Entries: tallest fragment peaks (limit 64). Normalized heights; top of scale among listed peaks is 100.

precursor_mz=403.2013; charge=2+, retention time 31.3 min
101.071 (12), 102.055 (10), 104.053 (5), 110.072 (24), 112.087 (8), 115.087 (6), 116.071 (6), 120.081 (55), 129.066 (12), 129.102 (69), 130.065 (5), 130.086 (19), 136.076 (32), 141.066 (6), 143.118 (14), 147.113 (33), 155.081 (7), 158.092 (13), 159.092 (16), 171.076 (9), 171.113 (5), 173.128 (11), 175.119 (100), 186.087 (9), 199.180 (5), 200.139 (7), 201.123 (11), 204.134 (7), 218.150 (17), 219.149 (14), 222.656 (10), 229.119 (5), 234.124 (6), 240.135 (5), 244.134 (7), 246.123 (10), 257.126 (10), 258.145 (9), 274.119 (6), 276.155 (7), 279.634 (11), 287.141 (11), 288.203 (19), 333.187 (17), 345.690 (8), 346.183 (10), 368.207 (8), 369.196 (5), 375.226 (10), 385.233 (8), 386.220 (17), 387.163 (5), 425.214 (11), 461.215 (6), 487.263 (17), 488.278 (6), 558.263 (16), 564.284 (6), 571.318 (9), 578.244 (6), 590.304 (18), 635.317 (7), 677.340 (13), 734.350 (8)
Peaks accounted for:
ion	m/z
a2	101.071
imm. R-NH3	112.087
b2	129.066
y1-NH3	158.092
imm. W	159.092
y1	175.119
y5-NH3^2	287.141
y3	333.187
y4-H2O	386.220
y5	590.304
y6	677.340
y7	734.350
Peptide candidates: {"AGSWAASR": "98%"}
Mods: none
Formula: C34H52N12O11
Monoisotopic mass: 804.3879 Da
Precursor mass error: +0.2 ppm
Explained intensity: 28%
Backbone bonds with an ion: 5 of 7
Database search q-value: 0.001
From protein: InaD-like protein (Patj, Q63ZW7)
Protein positions: 1651-1658
Observed mass: 804.388 Da
Order not shown by the fragments: W4-A5, A6-S7

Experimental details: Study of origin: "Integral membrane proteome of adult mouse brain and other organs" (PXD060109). Taxonomy: Mus musculus. Experimental condition: genotype: wild type; material: lung; extract: integral membrane fraction (carbonate-extracted); time: adult. Cleavage enzyme: trypsin.